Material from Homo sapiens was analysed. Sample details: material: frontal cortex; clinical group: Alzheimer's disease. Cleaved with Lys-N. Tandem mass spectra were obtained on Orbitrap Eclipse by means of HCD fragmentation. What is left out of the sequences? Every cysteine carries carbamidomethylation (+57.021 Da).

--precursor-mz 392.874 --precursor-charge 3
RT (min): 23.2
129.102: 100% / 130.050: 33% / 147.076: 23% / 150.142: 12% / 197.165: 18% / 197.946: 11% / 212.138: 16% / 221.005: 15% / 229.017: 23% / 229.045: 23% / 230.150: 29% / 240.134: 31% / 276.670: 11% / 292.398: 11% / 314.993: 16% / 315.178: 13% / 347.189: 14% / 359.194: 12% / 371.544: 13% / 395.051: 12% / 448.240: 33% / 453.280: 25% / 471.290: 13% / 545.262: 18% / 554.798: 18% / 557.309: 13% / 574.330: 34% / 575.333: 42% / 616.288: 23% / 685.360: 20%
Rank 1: KETADAITKEA (secure)
PTMs: none
Share of listed intensity explained: 24%
Protein: Receptor expression-enhancing protein 5 (REEP5, Q00765)
Residues: 164-174
Measured neutral mass: 1175.600 Da
Labelled peaks: a2 at 230.150 | b2-H2O at 240.134 | y3 at 347.189 | b3 at 359.194 | y4 at 448.240 | b5 at 545.262 | b6 at 616.288